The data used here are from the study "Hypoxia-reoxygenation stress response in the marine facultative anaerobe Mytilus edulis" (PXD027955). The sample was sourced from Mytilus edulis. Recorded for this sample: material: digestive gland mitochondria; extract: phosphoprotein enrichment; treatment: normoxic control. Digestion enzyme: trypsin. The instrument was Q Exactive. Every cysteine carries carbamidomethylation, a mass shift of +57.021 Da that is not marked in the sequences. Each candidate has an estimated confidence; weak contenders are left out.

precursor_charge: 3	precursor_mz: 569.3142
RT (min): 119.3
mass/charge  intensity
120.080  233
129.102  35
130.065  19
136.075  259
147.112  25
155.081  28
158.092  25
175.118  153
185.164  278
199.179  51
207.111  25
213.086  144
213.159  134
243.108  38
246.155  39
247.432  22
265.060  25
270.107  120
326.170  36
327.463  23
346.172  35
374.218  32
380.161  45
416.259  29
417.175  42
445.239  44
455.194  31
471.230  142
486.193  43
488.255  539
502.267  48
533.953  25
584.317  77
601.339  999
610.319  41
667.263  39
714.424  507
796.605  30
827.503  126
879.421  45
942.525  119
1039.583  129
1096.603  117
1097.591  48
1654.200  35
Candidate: VIYSFGPDIILNQAR
Confidence in the match: firm, 99%
Explained intensity: 88%; Backbone bonds with an ion: 11 of 14; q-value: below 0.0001; Protein match: enoyl-CoA hydratase (MEDL_21747, A0A8S3RDS9)
Interpreted peaks: {"601.34": "y5+", "488.26": "y4+", "714.42": "y6+", "185.16": "a2+", "136.08": "imm. Y", "120.08": "imm. F", "175.12": "y1+", "213.09": "PD internal", "471.23": "y4-NH3+", "213.16": "b2+", "1039.58": "y9+", "827.50": "y7+", "270.11": "GPD internal", "942.53": "y8+", "1096.60": "y10+", "584.32": "y5-NH3+", "879.42": "b8+", "445.24": "b4-H2O+", "417.18": "FGPD internal", "610.32": "b5+", "246.16": "y2+", "243.11": "NQ internal", "326.17": "PDI internal", "374.22": "y3+", "155.08": "GP internal", "158.09": "y1-NH3+"}